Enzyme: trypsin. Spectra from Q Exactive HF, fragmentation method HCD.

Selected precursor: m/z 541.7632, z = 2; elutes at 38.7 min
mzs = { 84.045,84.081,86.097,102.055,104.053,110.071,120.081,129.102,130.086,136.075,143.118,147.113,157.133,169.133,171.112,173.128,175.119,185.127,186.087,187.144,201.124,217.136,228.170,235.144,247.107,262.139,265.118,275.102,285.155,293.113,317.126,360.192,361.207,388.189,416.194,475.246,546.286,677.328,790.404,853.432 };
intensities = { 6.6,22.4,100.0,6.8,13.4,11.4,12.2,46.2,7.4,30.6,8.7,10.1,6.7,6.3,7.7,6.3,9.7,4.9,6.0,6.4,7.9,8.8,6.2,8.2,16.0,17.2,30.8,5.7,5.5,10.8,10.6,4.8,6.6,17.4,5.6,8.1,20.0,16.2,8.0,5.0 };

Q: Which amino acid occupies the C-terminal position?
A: Aspartate, symbol D.

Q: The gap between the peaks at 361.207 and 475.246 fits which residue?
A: The spacing of 114.039 matches asparagine (N), whose residue mass is 114.043.

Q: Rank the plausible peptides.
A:
* EYLMANVKD (confidence 99%)

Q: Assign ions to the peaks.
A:
84.045 E-H2O immonium
84.081 K-NH3 immonium
86.097 L/I immonium
102.055 a1
104.053 M immonium
136.075 Y immonium
186.087 int AN
228.170 int VK
262.139 y2
265.118 a2
275.102 b2-H2O
285.155 int ANV
293.113 b2
317.126 int MAN
361.207 y3
388.189 b3-H2O
416.194 int MANV
475.246 y4
546.286 y5
677.328 y6
790.404 y7

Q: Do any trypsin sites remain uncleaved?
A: Cleavage was missed after K8, for a total of 1.

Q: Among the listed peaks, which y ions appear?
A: y2, y3, y4, y5, y6 and y7.

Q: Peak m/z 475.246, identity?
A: For m/z 475.246, the assignment is y4: the last 4 residues (NVKD), charge 1+.